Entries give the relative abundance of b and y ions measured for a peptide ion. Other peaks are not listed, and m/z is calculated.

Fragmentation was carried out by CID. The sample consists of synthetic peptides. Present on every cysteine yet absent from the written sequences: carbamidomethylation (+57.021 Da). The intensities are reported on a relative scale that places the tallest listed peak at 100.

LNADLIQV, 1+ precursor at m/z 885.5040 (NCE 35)
640.366	100 (b6),
527.282	39 (b5),
768.425	37 (b7),
414.198	11 (b4),
299.171	2 (b3),
359.229	2 (y3),
472.313	2 (y4)

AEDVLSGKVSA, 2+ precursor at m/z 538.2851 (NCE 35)
548.304	100 (y6),
661.388	89 (y7),
899.483	76 (b9),
461.272	69 (y5),
493.761	59 (b10(2+)),
415.182	44 (b4),
528.266	41 (b5),
615.298	41 (b6),
316.114	28 (b3),
177.087	23 (y2),
875.483	23 (y9),
800.415	18 (b8),
201.087	11 (b2),
760.456	9 (y8),
986.515	9 (b10),
404.250	7 (y4),
276.155	6 (y3),
450.245	4 (b9(2+)),
672.320	4 (b7),
502.767	3 (y10(2+)),
438.245	2 (y9(2+)),
400.711	1 (b8(2+))

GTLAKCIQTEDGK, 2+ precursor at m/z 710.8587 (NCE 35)
950.425	100 (y8),
1217.583	48 (b11),
1078.520	35 (y9),
575.282	31 (y10(2+)),
631.323	31 (b6),
549.251	25 (y5),
790.394	25 (y7),
539.763	17 (y9(2+)),
677.310	17 (y6),
872.466	17 (b8),
744.407	15 (b7),
1149.557	15 (y10),
343.198	12 (b4),
319.161	8 (y3),
448.204	8 (y4),
1102.556	8 (b10),
204.134	6 (y2),
272.160	6 (b3),
1274.604	6 (b12),
471.293	4 (b5),
682.348	4 (y12(2+)),
973.514	4 (b9),
1262.641	2 (y11)

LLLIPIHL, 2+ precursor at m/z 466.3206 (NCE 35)
705.466	100 (y6),
227.175	51 (b2),
479.298	51 (y4),
592.382	30 (y5),
453.344	26 (b4),
340.259	23 (b3),
353.237	3 (y6(2+)),
409.779	3 (y7(2+)),
269.161	2 (y2),
400.773	2 (b7(2+)),
818.550	2 (y7)

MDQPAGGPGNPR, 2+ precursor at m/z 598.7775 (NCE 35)
822.422	100 (y9),
272.172	28 (y2),
375.133	25 (b3),
475.744	24 (y10(2+)),
925.383	24 (b10),
654.332	20 (y7),
540.289	19 (y5),
411.714	11 (y9(2+)),
543.223	11 (b5),
657.266	7 (b7),
725.369	7 (y8),
533.257	6 (y11(2+)),
386.215	4 (y3),
247.075	3 (b2),
443.236	3 (y4),
472.186	3 (b4),
811.340	3 (b9),
175.119	2 (y1),
754.319	2 (b8),
363.188	1 (y8(2+)),
1022.436	1 (b11)

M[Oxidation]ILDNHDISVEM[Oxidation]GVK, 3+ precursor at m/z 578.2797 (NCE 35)
736.856	100 (y13(2+)),
680.314	24 (y12(2+)),
765.381	16 (y7),
622.801	15 (y11(2+)),
428.187	9 (b7(2+)),
261.127	7 (b2),
793.863	7 (b14(2+)),
484.729	6 (b8(2+)),
374.211	5 (b3),
678.349	5 (y6),
489.238	4 (b4),
878.465	4 (y8),
383.194	2 (y7(2+)),
450.238	2 (y4),
528.245	2 (b9(2+)),
565.779	2 (y10(2+)),
855.367	2 (b7),
993.492	2 (y9),
339.678	1 (y6(2+)),
370.673	1 (b6(2+)),
497.250	1 (y9(2+))

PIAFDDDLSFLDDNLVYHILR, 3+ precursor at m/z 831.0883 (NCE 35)
1141.060	100 (y19(2+)),
1142.632	31 (y9),
1105.542	29 (y18(2+)),
1032.008	18 (y17(2+)),
701.409	11 (y5),
974.447	11 (b9),
800.478	7 (y6),
1197.602	6 (y20(2+)),
538.346	5 (y4),
859.467	5 (y14(2+)),
916.981	5 (y15(2+)),
802.925	4 (y13(2+)),
401.287	3 (y3),
514.306	3 (y8(2+)),
1027.605	3 (y8),
1257.659	3 (y10),
282.181	2 (b3),
544.277	2 (b5),
659.304	2 (b6),
759.409	2 (y12(2+)),
774.330	2 (b7),
887.415	2 (b8),
913.562	2 (y7),
1045.989	2 (b18(2+)),
1102.531	2 (b19(2+)),
1121.515	2 (b10),
1370.743	2 (y11),
429.250	1 (b4),
571.819	1 (y9(2+)),
1234.599	1 (b11),
1464.653	1 (b13)

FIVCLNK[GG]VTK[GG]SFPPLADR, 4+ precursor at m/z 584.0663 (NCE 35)
691.702	100 (y16(3+)),
334.690	48 (y6(2+)),
571.320	34 (y5),
668.373	31 (y6),
623.333	15 (y10(2+)),
555.964	13 (b12(3+)),
833.443	11 (b12(2+)),
261.160	10 (b2),
658.679	8 (y15(3+)),
682.040	8 (b16(3+)),
361.183	7 (y3),
474.267	6 (y4),
495.265	5 (b7(2+)),
572.809	5 (y9(2+)),
729.397	5 (y17(3+)),
759.909	5 (b11(2+)),
286.164	4 (y5(2+)),
544.800	4 (b8(2+)),
633.343	4 (b5),
658.361	4 (b15(3+)),
672.867	4 (y11(2+)),
360.228	3 (b3),
520.259	3 (b4),
567.641	3 (y13(3+)),
620.666	3 (b14(3+)),
747.386	3 (b6),
815.441	3 (y7),
451.740	2 (y8(2+)),
506.941	2 (b11(3+)),
605.336	2 (y14(3+)),
716.392	2 (b10(2+)),
720.382	2 (b17(3+)),
793.936	2 (y12(2+)),
902.473	2 (y8),
907.500	2 (y14(2+)),
175.119	1 (y1),
408.224	1 (y7(2+)),
477.931	1 (b10(3+)),
529.626	1 (y12(3+)),
595.324	1 (b9(2+)),
850.958	1 (y13(2+)),
881.969	1 (b13(2+)),
989.524	1 (b7)

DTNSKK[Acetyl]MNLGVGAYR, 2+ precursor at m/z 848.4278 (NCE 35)
1150.604	100 (y10),
790.914	90 (y14(2+)),
980.498	84 (y9),
622.331	51 (y6),
466.241	38 (y4),
683.369	26 (y12(2+)),
716.357	25 (b6),
735.415	21 (y7),
639.853	18 (y11(2+)),
740.390	18 (y13(2+)),
565.309	11 (y5),
1074.525	11 (b9),
1230.615	11 (b11),
418.157	9 (b4),
1278.699	9 (y11),
338.182	7 (y2),
546.252	6 (b5),
961.441	6 (b8),
409.219	5 (y3),
679.840	5 (b13(2+)),
1365.731	5 (y12),
1521.737	4 (b14),
566.277	3 (b10(2+)),
575.805	3 (y10(2+)),
1358.673	3 (b13),
1131.546	2 (b10),
331.125	1 (b3),
368.211	1 (y7(2+)),
615.811	1 (b11(2+)),
644.322	1 (b12(2+)),
1287.636	1 (b12),
1479.774	1 (y13)

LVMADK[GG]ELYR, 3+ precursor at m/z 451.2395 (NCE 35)
570.279	100 (y8(2+)),
213.160	9 (b2),
504.759	6 (y7(2+)),
411.727	5 (y5(2+)),
619.814	5 (y9(2+)),
338.182	3 (y2),
469.241	2 (y6(2+)),
580.309	2 (y4),
175.119	1 (y1),
530.264	1 (b5)

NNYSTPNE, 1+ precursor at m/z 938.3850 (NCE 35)
359.156	100 (y3),
392.156	51 (b3),
580.236	33 (b5),
460.204	28 (y4),
710.299	14 (y6),
791.332	11 (b7),
547.236	9 (y5),
824.342	3 (y7)

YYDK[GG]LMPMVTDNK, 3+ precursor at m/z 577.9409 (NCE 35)
402.700	100 (y7(2+)),
804.392	40 (y7),
464.715	36 (b6(2+)),
928.423	35 (b6),
261.156	9 (y2),
703.344	9 (y11(2+)),
797.383	9 (b5),
468.220	8 (y8(2+)),
477.230	7 (y4),
707.339	6 (y6),
513.242	5 (b7(2+)),
628.296	5 (b9(2+)),
442.161	4 (b3),
376.183	3 (y3),
678.820	3 (b10(2+)),
736.333	3 (b11(2+)),
327.134	2 (b2),
399.195	2 (b5(2+)),
645.831	2 (y10(2+)),
684.299	2 (b4),
784.876	2 (y12(2+)),
793.355	2 (b12(2+)),
354.173	1 (y6(2+)),
524.762	1 (y9(2+))

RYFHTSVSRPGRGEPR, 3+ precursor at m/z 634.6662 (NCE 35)
815.914	100 (b14(2+)),
751.392	67 (b13(2+)),
272.172	65 (y2),
873.445	52 (y15(2+)),
567.794	25 (b9(2+)),
864.440	19 (b15(2+)),
616.320	15 (b10(2+)),
722.881	15 (b12(2+)),
768.411	10 (y7),
599.326	6 (y11(2+)),
604.299	6 (b4),
614.337	6 (y5),
458.236	4 (y4),
644.831	4 (b11(2+)),
792.379	4 (b6),
891.447	4 (b7),
384.709	2 (y7(2+)),
462.760	2 (y8(2+)),
791.914	2 (y14(2+)),
1288.655	2 (b11)